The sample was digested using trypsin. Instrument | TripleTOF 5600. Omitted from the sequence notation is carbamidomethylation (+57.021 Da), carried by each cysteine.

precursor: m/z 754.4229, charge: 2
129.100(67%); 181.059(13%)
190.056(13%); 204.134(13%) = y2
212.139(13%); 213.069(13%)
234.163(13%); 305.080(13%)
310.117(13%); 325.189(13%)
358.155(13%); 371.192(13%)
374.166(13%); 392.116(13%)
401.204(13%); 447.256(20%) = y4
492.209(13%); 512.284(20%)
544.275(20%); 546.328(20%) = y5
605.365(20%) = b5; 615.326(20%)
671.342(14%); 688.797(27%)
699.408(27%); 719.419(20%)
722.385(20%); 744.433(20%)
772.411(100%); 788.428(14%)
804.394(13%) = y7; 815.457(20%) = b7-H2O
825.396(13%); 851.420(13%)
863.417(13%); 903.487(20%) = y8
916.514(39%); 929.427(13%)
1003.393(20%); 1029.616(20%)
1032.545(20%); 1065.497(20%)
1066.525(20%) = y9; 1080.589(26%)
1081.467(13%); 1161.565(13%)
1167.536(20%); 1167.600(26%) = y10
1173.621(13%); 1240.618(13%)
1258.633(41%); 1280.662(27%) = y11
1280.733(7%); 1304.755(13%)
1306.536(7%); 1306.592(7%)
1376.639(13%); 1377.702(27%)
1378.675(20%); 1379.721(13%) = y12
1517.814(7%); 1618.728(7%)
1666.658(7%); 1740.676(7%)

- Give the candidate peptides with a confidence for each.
  1. KVITYVEEVKDGK	secure

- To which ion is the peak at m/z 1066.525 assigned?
  m/z 1066.525 is assigned as y9, that is, the last 9 residues (YVEEVKDGK), charge 1+.

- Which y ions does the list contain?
  y2, y4, y5, y7, y8, y9, y10, y11 and y12.

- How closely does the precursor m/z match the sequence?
  Since the calculated m/z is 754.4220, the error works out to +1.3 ppm.